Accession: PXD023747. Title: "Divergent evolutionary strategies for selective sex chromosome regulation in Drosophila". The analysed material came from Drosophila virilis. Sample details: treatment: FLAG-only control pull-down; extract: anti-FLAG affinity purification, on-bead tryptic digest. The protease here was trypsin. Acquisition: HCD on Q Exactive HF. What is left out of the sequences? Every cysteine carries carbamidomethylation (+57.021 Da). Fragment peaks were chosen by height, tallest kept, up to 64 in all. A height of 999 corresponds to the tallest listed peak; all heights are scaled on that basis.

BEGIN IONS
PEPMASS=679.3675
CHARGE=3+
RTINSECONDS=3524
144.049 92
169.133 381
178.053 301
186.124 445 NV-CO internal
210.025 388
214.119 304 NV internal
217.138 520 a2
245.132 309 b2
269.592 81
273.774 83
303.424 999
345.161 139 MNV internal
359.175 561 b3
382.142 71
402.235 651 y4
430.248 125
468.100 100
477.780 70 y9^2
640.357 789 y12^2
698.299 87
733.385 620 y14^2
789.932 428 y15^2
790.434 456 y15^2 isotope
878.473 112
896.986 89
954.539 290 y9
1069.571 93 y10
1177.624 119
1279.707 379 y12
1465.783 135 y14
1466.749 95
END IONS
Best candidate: IMNVIGEPIDERGPIPSAK
Est. probability: 90%
PTMs: none
Elemental formula: C89H150N24O28S
Calculated mass: 2035.0772 Da
Precursor mass error: +1.7 ppm
Share of listed intensity explained: 66%
Bond coverage: 8 of 18
Stretches of unproven order: I1-M2, G6-E7, P8-I9, E11-I15, P16-K19